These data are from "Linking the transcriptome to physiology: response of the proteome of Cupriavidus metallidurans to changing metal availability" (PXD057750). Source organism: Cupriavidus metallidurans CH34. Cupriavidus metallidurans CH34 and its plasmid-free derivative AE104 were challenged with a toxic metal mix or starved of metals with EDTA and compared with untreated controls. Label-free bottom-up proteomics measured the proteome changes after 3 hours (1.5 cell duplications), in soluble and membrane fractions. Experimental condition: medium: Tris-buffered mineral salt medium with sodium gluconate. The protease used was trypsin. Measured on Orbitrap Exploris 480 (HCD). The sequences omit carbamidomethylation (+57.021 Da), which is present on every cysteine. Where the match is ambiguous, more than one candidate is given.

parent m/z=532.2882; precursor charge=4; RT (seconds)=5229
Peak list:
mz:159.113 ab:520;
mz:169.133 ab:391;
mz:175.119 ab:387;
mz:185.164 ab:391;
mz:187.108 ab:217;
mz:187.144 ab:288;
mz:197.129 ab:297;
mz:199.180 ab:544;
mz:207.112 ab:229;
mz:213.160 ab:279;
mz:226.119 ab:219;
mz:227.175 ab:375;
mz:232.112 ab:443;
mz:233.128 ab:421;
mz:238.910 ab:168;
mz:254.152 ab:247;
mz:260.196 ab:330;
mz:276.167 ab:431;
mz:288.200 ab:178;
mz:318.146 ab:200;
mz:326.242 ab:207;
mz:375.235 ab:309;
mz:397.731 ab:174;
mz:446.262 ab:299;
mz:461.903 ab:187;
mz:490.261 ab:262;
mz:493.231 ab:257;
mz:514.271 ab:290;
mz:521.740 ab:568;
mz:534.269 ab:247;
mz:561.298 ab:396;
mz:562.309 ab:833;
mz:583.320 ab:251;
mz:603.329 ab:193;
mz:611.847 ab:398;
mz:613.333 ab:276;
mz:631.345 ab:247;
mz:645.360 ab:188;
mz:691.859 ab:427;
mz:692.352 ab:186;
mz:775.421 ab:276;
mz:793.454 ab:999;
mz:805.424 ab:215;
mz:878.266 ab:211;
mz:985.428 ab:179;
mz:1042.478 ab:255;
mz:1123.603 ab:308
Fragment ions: 260.196 y2; 446.262 y4; 583.320 y5; 793.454 y7; 1123.603 y10; 562.309 y10++; 611.847 y11++; 691.859 y12++; 197.129 b2; 631.345 b6; 603.329 y11-NH3++; 613.333 b6-H2O; 169.133 a2; 318.146 internal PYG; 534.269 internal PLHGE; 645.360 internal PYGTLL
What it could be:
- VPYGTLLCVSDKPLHGELK (prob. 99%)
Modified residues: only the fixed ones; Formula: C96H156N24O28S; Calculated mass: 2125.1242 Da; Precursor error: -0.2 ppm; Protein match: AMP nucleosidase (amn, Q1LAT2); Taxon: Cupriavidus metallidurans; Neutral mass: 2125.124 Da